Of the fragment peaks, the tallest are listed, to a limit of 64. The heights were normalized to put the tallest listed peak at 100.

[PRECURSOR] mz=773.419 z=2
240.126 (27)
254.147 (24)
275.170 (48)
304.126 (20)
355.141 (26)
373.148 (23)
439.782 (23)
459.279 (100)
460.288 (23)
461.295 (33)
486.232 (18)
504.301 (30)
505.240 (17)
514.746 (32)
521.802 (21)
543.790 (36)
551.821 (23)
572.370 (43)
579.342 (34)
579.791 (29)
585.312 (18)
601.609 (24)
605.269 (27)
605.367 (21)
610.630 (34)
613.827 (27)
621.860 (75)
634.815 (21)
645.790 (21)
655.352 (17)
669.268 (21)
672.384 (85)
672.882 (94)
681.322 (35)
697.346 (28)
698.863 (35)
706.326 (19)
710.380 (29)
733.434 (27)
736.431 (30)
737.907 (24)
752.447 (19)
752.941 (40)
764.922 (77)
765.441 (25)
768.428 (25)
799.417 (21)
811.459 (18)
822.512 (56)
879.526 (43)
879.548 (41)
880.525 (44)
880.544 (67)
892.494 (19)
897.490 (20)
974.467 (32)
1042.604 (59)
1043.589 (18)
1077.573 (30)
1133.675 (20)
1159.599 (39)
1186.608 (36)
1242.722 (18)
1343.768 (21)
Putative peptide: AMTSLYGHLLALQK - confident
Bond coverage: 9 of 13
Order taken from the database: S4-L5, H8-L9, L10-A11, Q13-K14
Explained peaks: 275.17 -> y2 | 304.13 -> b3 | 373.15 -> b4-H2O | 486.23 -> b5-H2O | 521.80 -> y9^2 | 572.37 -> y5 | 579.79 -> b11^2 | 621.86 -> y11^2 | 672.38 -> y12^2 | 672.88 -> y12^2 13C | 706.33 -> b7-H2O | 737.91 -> y13^2 | 764.92 -> prec-NH3^2 | 822.51 -> y7 | 879.55 -> y8 | 974.47 -> b9 | 1042.60 -> y9 | 1242.72 -> y11 | 1343.77 -> y12

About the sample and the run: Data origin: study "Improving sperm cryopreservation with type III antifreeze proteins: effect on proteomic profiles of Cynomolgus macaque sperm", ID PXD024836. Sample conditions: organism: Macaca fascicularis; material: sperm. The peptides result from digestion with trypsin. Instrument for these spectra: timsTOF Pro.